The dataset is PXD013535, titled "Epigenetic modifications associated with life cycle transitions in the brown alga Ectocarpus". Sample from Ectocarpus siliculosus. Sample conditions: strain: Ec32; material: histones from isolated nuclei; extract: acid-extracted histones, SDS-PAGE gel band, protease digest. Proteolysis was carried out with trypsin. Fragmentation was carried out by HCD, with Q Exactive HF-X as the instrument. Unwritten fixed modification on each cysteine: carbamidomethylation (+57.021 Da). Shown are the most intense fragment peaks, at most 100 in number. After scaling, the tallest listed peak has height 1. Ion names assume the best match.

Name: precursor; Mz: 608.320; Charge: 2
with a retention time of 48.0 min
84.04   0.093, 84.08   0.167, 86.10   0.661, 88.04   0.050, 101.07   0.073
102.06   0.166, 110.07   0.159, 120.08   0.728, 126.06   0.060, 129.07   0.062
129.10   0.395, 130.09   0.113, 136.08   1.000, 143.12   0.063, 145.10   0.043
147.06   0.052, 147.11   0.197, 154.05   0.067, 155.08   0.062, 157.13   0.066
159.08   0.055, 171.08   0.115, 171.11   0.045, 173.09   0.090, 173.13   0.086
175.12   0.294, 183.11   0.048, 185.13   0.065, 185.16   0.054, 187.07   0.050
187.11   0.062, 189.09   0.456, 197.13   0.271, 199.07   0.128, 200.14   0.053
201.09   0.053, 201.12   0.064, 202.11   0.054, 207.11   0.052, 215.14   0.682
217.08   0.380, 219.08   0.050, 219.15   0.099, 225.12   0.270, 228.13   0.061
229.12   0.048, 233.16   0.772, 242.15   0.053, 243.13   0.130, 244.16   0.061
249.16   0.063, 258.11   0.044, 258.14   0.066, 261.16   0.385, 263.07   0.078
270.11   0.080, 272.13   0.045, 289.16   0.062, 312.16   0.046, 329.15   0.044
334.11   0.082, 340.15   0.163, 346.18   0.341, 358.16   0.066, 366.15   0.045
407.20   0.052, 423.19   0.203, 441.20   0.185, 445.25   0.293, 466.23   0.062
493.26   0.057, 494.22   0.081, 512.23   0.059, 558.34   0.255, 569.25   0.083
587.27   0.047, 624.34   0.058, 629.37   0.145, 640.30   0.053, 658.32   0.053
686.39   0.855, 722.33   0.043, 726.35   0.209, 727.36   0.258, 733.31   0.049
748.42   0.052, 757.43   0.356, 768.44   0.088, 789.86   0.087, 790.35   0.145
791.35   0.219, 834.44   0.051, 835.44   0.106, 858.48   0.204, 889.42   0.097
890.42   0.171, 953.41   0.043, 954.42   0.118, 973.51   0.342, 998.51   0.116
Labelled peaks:
y1 +R 175.12
y2 +N 289.16
y3 +G 346.18
y4 +V 445.25
y5 +L 558.34
y6 +A 629.37
y7 +G 686.39
y8 +A 757.43
y9 +T 858.48
y10 +D 973.51
b2 +EL 243.13
b3 +D 358.16
b6 +TAG 587.27
y2-NH3 272.13
y3-NH3 329.15
b2-H2O 225.12
b3-H2O 340.15
b4-H2O 441.20
b5-H2O 512.23
b6-H2O 569.25
b7-H2O 640.30
a1 102.06
a2 215.14
internal GAL 242.15
immonium E-H2O 84.04
immonium L/I 86.10
immonium D 88.04
Potential peptides:
  ELDTAGALVGNR (firm, 99%)
Monoisotopic mass: 1214.6255 Da
Protein match: Uncharacterized protein (Esi_0007_0107, D8LS34)
Residues whose order the peaks leave open: E1-L2